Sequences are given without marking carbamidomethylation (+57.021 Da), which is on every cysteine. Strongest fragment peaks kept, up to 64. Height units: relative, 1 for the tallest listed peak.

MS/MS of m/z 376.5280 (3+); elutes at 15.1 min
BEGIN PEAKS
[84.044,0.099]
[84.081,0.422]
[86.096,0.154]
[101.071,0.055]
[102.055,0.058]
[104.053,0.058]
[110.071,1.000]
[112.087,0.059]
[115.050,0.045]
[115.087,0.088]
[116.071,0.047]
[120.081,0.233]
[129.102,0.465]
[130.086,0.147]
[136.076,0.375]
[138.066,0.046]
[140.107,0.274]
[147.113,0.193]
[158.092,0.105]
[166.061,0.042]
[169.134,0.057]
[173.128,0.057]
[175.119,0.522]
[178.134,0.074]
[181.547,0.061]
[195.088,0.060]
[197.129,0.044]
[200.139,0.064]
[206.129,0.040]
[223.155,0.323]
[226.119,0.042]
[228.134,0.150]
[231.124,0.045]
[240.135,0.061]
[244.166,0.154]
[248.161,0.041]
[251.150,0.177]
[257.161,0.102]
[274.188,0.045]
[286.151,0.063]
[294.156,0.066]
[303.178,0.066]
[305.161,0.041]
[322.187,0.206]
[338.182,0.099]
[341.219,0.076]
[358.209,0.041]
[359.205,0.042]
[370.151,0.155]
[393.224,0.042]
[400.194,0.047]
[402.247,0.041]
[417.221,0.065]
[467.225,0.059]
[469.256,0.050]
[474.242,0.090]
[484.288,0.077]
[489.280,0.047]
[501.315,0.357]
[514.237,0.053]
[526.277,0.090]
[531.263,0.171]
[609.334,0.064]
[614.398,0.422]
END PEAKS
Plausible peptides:
- K[Propionyl]HFGAGGNQR: 0.65
- [Propionyl]-KHFGAGGNQR: 0.10
Measured neutral mass: 1126.562 Da
Interpreted peaks under the best match:
imm Q-NH3: 84.044
imm Q: 101.071
imm H: 110.071
imm R-NH3: 112.087
imm F: 120.081
y1-NH3: 158.092
y1: 175.119
y2-NH3: 286.151
y2: 303.178
b2-NH3: 305.161
b2: 322.187
y3-NH3: 400.194
y3: 417.221
b3: 469.256
y4: 474.242
y5-NH3: 514.237
b4: 526.277
y5: 531.263

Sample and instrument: Species listed for the study: Escherichia coli and Homo sapiens. Conditions of this sample: strain: A549; material: cells; treatment: 4% formaldehyde fixation; dose: 1 mM labeling reagent; time: 30 min labeling; medium: Ham's F-12K with 10% FBS. The protease here was trypsin. The spectra come from Orbitrap Eclipse, and fragmentation was by HCD.